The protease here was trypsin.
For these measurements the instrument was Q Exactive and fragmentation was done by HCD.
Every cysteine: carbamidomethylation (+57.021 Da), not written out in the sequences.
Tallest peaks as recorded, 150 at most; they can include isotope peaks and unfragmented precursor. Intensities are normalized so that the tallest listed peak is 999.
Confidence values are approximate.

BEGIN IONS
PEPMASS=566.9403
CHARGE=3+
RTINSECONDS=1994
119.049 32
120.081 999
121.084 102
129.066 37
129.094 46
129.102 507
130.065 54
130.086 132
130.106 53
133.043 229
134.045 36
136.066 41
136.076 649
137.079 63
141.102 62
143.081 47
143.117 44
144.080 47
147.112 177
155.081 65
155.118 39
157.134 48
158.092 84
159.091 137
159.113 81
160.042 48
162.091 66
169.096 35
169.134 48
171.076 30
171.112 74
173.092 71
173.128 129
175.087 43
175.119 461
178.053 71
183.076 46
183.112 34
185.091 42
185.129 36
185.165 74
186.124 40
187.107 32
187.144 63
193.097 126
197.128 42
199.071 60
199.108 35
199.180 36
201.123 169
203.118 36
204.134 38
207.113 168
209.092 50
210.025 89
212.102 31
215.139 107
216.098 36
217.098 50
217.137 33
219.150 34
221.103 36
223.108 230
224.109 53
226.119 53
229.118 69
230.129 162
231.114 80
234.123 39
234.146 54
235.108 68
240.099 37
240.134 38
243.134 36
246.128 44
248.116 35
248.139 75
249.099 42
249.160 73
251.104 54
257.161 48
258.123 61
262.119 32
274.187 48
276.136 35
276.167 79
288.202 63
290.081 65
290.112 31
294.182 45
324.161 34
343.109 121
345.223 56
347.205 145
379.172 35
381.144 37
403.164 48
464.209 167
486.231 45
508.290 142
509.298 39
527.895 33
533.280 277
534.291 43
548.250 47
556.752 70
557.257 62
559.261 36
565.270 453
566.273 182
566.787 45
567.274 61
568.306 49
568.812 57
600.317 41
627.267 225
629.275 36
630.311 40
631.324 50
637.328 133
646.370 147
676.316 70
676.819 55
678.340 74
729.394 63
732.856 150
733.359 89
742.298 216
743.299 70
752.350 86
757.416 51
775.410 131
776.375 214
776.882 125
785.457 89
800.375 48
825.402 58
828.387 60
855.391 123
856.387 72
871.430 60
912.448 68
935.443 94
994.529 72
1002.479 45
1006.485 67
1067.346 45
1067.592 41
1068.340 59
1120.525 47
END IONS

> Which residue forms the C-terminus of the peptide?
That is arginine (R).

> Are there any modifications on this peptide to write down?
No, nothing to report.

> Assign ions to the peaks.
120.081 F immonium
121.084 F immonium M+1
136.076 Y immonium
137.079 Y immonium M+1
158.092 y1-NH3
175.119 y1
207.113 a2
217.098 b2-H2O
235.108 b2
257.161 y2-NH3
274.187 y2
345.223 y3
508.290 y4
509.298 y4 M+1
637.328 y5
676.316 y11++
676.819 y11++ M+1
732.856 y12++
733.359 y12++ M+1
752.350 y6
776.375 y13++
776.882 y13++ M+1

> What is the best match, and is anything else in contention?
FSIGREEQDEYAVR
Confidence: 0.99

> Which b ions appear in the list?
b2.

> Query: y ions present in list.
y1, y2, y3, y4, y5, y6, y11, y12 and y13.

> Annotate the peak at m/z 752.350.
m/z 752.350 corresponds to y6, i.e. the last 6 residues (DEYAVR), charge 1+.